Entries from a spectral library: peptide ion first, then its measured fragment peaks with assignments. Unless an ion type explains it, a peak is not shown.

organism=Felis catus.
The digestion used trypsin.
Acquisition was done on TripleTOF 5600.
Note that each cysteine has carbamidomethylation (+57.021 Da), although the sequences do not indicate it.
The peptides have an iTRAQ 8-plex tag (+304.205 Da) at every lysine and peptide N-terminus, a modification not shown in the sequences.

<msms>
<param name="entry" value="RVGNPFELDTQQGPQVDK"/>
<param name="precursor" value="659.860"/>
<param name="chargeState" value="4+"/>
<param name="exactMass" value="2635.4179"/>
<productMz>451.318 1104.604 731.452 665.404 566.352 305.212 975.562 947.560 1217.676 828.491 283.140 708.397 714.434 1332.721 776.444 1416.763 1076.615</productMz>
<intensity>100 84 78 41 38 34 29 28 28 26 22 22 19 18 17 16 16</intensity>
<label>"y1" "b7" "b4" "y3" "y2" "cleaved tag" "b6" "y6" "b8" "b5" "QGP internal" "b10-H2O++" "b4-NH3" "b9" "y4-NH3" "b10-NH3" "a7"</label>
</msms>
Chance of being right: 0.99

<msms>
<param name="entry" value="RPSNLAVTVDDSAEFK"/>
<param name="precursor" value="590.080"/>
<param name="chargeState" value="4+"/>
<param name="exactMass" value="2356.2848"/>
<productMz>451.320 1125.661 900.467 305.213 472.281 1042.646 598.378 1143.700 436.760 1224.717 461.311 727.428</productMz>
<intensity>100 45 34 32 31 27 26 22 17 13 13 13</intensity>
<label>"y1" "b8-H2O" "y14++" "cleaved tag" "b6++" "b7" "y2" "b8" "b5++" "b9-H2O" "b1" "y3"</label>
</msms>
Chance of being right: 0.99

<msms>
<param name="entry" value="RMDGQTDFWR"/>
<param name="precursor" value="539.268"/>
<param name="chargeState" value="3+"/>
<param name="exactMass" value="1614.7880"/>
<productMz>175.121 159.092 1615.807 707.385 508.274 909.428 554.777 305.215 623.294 361.202 724.343 104.054 158.092 690.365 1108.526 344.180 764.414 112.089</productMz>
<intensity>100 94 83 55 51 33 32 29 23 21 20 19 18 17 15 13 13 13</intensity>
<label>"y1" "imm. W" "precursor" "b3" "y3" "y7" "b7++" "cleaved tag" "y4" "y2" "y5" "imm. M" "y1-NH3" "b3-NH3" "b7" "y2-NH3" "b4" "imm. R-NH3"</label>
</msms>
Chance of being right: 0.99

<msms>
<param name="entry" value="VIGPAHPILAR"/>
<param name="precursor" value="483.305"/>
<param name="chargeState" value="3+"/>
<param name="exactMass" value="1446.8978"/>
<productMz>569.379 110.072 404.278 574.384 175.119 183.150 211.145 517.361 359.241 742.471 472.324 376.285 714.484 324.230 342.215 229.131 706.432 552.341 158.092 777.486 931.533 395.266 246.157 489.368 285.193 155.083 185.129 440.272 455.293</productMz>
<intensity>100 76 64 29 22 22 20 18 17 17 14 14 12 9 9 7 7 7 6 6 4 4 4 4 3 3 3 3 3</intensity>
<label>"y5" "imm. H" "b1" "b3" "y1" "PI-CO internal" "PI internal" "b2" "y3" "b5" "y4" "a1" "a5" "PIL internal" "y3-NH3" "y2-NH3" "y6" "y5-NH3" "y1-NH3" "y7" "y9" "PILA internal" "y2" "a2" "y5++" "GP internal" "LA internal" "b6++" "y4-NH3"</label>
</msms>
Chance of being right: 0.99

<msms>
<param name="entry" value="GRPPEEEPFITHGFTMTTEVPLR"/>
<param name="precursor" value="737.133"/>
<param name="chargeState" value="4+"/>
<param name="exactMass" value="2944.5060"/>
<productMz>110.073 1343.693 1099.570 1196.634 484.324 815.451 368.229 175.120 1315.697 1539.818 946.508 970.528 1251.661 195.089 385.257 1047.535 501.310 1194.605 779.411 1751.907 1071.581 728.896 183.150 217.134 245.130 1982.013 1388.720 714.414 770.896 211.145 613.365</productMz>
<intensity>100 90 52 51 48 38 37 32 31 25 24 23 22 22 20 19 17 15 15 14 13 13 12 12 11 11 11 10 9 8 8</intensity>
<label>"imm. H" "b9" "b7" "b8" "y4" "y7" "y3-NH3" "y1" "a9" "b11-H2O" "y8" "b6" "y11" "HG internal" "y3" "y9" "b2-NH3" "y10" "b11++" "b13" "a7" "b10++" "PL-CO internal" "PF-CO internal" "PF internal" "b15-H2O" "y12" "y6" "b11-NH3++" "PL internal" "y5"</label>
</msms>
Chance of being right: 0.99